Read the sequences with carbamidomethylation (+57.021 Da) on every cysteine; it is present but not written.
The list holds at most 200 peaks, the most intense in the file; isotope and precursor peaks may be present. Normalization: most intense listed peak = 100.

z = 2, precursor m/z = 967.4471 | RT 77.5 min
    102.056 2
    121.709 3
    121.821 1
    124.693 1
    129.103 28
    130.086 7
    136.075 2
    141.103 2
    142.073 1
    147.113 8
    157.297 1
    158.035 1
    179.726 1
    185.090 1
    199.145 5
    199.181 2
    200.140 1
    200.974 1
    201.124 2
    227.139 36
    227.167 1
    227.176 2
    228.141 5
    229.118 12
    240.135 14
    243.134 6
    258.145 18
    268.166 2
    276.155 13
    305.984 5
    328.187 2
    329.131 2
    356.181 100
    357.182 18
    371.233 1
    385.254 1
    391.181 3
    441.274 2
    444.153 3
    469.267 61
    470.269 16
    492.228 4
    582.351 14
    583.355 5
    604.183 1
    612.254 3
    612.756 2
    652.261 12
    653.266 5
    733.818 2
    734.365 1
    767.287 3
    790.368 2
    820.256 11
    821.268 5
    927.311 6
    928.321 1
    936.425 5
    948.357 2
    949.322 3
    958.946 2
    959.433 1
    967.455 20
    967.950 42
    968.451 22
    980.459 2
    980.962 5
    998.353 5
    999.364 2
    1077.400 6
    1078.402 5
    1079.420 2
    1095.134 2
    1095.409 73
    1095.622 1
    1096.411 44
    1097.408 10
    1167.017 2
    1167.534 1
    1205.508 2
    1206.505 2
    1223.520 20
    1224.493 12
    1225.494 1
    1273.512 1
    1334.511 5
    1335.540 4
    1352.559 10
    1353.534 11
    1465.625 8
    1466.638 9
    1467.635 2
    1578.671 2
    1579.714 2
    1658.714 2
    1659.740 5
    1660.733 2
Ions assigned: 147.113 y1 +K; 276.155 y2 +E; 391.181 y3 +D; 492.228 y4 +T; 652.261 y5 +C; 767.287 y6 +D; 927.311 y7 +C; 998.353 y8 +A; 1095.409 y9 +P; 612.254 y10^2+ +K; 1352.559 y11 +E; 1465.625 y12 +L; 227.139 b2 +(+27.99)-VV; 356.181 b3 +E; 469.267 b4 +L; 582.351 b5 +L; 129.103 y1-18; 130.086 y1-17; 258.145 y2-18; 1077.400 y9-18; 199.145 a2; 328.187 a3; 199.181 internal LL-28; 201.124 internal VE-28; 227.176 internal LL; 229.118 internal VE; 243.134 internal EL; 444.153 internal PACD; 604.183 internal PACDC; 102.056 imm E; 228.141 b2 13C; 357.182 b3 13C; 470.269 b4 13C; 583.355 b5 13C; 612.756 y10^2+ 13C; 653.266 y5 13C; 928.321 y7 13C; 999.364 y8 13C; 1078.402 y9-18 13C; 1096.411 y9 13C; 1097.408 y9 13C2; 1466.638 y12 13C; 1467.635 y12 13C2
Possible identities:
* (+27.99)-VVELLEKPACDCTDEK (90%)
Modifications: formylation on the N-terminus
Molecular formula: C80H132N20O31S2
Matched intensity: 70%
Protein match: Pyruvate:ferredoxin oxidoreductase (pfo, Q183B6)
Precursor neutral mass: 1932.880 Da

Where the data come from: Organism(s): Clostridioides difficile 630. Conditions of this sample: strain: 630; material: spores; extract: total spore proteins, urea 8 M. Digest: trypsin. Fragmentation: HCD; instrument: Q Exactive HF.